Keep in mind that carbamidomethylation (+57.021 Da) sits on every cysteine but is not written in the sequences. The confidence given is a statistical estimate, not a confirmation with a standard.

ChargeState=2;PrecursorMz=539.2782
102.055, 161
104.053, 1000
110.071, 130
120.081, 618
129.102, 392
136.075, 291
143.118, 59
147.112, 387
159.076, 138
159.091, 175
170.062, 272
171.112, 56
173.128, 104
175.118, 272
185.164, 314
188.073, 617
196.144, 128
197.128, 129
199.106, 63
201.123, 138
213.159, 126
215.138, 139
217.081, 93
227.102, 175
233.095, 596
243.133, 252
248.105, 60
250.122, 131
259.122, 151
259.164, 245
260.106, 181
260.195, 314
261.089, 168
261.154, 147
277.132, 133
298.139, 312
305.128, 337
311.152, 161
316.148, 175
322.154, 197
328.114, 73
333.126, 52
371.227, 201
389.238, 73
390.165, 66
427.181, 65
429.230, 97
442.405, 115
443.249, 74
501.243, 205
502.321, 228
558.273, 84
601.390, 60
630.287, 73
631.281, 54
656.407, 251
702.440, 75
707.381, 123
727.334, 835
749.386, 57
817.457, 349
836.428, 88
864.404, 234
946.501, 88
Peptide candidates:
* MEDTVLEIK - 99%
Chemical formula: C46H80N10O17S
Theoretical neutral mass: 1076.5424 Da
Precursor mass error: -0.5 ppm
Stretches of unproven order: none
Ion assignments: imm(M) 104.053; a2 233.095; y1-H2O 129.102; y1 147.112; y7 817.457; y2 260.195; internal DTV-H2O 298.139; y4 502.321; y3-H2O 371.227; internal DTV 316.148; b2 261.089; imm(E) 102.055; internal DTVL 429.230; y8 946.501; y6 702.440; internal TVLE 443.249; y3 389.238; y5 601.390

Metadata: Sample conditions: material: cell pellet. Enzymatic digestion was performed using trypsin. Acquisition instrument: Q Exactive.